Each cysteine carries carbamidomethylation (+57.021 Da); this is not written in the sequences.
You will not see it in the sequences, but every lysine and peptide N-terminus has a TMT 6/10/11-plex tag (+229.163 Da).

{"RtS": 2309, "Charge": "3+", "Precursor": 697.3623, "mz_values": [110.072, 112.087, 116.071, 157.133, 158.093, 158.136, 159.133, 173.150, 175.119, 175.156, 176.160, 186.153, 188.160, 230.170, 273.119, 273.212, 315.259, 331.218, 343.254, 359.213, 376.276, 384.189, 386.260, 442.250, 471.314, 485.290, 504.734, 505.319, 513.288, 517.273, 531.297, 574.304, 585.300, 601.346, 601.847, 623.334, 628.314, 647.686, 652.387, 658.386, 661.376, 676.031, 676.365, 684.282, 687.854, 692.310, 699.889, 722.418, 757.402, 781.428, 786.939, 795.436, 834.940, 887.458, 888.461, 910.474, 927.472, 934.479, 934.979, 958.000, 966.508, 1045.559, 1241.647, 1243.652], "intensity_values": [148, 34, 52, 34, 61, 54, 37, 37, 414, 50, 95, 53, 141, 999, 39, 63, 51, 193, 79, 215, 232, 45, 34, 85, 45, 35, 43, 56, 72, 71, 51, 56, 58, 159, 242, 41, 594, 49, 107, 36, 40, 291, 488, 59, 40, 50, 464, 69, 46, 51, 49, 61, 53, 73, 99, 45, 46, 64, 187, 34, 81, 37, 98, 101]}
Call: EM[Oxidation]AN[Deamidated]MKEEFEK [99%]
Error: -1.4 ppm
Intensity explained: 53%
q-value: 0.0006
Protein: Myosin-1 (Myh1, Q5SX40)
Residues: 855-865
Protein's organism: Mus musculus
Neutral mass: 2089.065 Da
Annotation: {"whole tag": 230.17, "a1": 331.22, "b1": 359.21, "y1": 376.28, "b2-CH4SO": 442.25, "y2": 505.32, "b3-CH4SO": 513.29, "b4-CH4SO": 628.31, "y3": 652.39, "parent-CH4SO(3+)": 676.03, "parent-CH4SO(3+) iso1": 676.37, "b4": 692.31, "y7(2+)": 699.89, "y8(2+)": 757.40, "y4": 781.43, "y5": 910.47}

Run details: Sampled organism(s): Mus musculus. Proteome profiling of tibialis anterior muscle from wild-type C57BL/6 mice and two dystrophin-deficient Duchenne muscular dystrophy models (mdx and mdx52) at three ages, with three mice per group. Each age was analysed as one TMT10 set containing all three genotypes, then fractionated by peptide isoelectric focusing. Experimental condition: strain: C57BL/6 background; material: tibialis anterior muscle; health: mixed: healthy and Duchenne muscular dystrophy models; time: 16 weeks of age; multiplexed genotypes: wild type, mdx, mdx52 (3 mice each); fraction: IEF fraction 31. Enzymatic digestion was performed using trypsin. Spectra were acquired by HCD fragmentation; the instrument was Q Exactive.